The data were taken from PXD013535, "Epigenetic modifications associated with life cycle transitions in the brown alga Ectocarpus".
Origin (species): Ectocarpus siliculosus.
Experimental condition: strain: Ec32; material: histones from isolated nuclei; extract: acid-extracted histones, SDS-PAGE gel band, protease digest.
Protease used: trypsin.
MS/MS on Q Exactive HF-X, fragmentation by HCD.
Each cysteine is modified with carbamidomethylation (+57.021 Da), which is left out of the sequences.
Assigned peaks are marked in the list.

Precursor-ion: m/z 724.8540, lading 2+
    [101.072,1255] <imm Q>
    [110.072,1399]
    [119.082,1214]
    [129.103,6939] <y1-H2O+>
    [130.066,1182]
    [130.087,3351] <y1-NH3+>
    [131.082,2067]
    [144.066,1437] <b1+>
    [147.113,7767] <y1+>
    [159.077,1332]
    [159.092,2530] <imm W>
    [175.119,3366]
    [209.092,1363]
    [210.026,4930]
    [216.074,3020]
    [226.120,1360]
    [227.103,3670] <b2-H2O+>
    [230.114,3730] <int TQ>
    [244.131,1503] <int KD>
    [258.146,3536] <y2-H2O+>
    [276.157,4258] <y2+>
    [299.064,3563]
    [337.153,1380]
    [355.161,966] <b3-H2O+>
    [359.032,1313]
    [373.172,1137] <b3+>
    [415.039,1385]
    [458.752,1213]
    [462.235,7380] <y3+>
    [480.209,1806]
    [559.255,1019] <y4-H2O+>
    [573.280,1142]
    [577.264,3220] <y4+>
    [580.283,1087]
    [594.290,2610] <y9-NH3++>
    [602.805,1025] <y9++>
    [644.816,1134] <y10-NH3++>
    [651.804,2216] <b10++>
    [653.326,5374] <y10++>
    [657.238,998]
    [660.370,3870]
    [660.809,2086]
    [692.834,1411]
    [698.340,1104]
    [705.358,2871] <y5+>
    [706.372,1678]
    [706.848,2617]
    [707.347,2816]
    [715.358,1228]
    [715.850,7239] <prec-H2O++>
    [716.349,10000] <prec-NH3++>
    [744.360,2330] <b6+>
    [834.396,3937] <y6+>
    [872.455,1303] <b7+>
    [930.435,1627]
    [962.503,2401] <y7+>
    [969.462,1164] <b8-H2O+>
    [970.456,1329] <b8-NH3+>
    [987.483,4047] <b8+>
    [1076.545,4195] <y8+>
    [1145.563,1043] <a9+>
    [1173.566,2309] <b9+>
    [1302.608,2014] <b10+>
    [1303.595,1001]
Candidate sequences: {"(ac)-TTQNKEKDWEK": "near certain"}
PTMs: acetylation on the N-terminus | Calculated mass: 1447.6943 Da | Mass error: -0.6 ppm | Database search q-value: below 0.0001 | From protein: Small ribosomal subunit protein uS5c (rps5, D1J736) | Stretches of unproven order: none